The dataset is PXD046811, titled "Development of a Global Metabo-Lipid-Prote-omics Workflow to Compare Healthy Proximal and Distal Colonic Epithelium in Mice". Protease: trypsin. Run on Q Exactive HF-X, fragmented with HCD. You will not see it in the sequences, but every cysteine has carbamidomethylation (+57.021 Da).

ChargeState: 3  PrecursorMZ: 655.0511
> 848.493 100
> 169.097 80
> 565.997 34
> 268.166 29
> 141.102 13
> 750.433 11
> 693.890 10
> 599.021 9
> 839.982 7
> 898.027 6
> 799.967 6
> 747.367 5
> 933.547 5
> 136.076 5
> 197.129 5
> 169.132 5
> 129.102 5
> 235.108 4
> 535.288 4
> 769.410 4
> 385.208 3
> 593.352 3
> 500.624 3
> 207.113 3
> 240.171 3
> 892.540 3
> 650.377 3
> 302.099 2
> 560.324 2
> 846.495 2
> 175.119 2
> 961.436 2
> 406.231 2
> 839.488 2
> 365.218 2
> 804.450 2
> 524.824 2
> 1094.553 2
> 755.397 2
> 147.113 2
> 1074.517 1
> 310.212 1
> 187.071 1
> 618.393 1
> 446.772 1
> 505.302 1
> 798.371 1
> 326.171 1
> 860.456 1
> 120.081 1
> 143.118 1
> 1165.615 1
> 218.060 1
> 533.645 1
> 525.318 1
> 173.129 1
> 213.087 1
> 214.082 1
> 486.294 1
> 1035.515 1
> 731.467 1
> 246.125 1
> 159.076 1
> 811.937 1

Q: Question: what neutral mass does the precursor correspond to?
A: Using (m/z − 1.00728) × 3, the mass is 1962.131 Da.

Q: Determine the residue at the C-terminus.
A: It is arginine (R).

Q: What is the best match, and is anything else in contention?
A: PAVPVLSNHRPPQPLKGR (confident, 99%)

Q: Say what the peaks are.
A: 848.493 (y_15++); 169.097 (b_2+); 565.997 (y_15+++); 268.166 (b_3+); 141.102 (a_2+); 750.433 (y_13++); 693.890 (y_12++); 599.021 (y_16+++); 839.982 (y_15-NH3++); 898.027 (y_16++); 799.967 (y_14++); 933.547 (y_17++); 197.129 (internal VP); 169.132 (internal VP-CO); 593.352 (y_10++); 240.171 (a_3+); 892.540 (y_8+); 650.377 (y_11++); 175.119 (y_1+); 839.488 (y_15-H2O++); 365.218 (b_4+); 524.824 (y_9++); 310.212 (internal PVL); 446.772 (y_8++)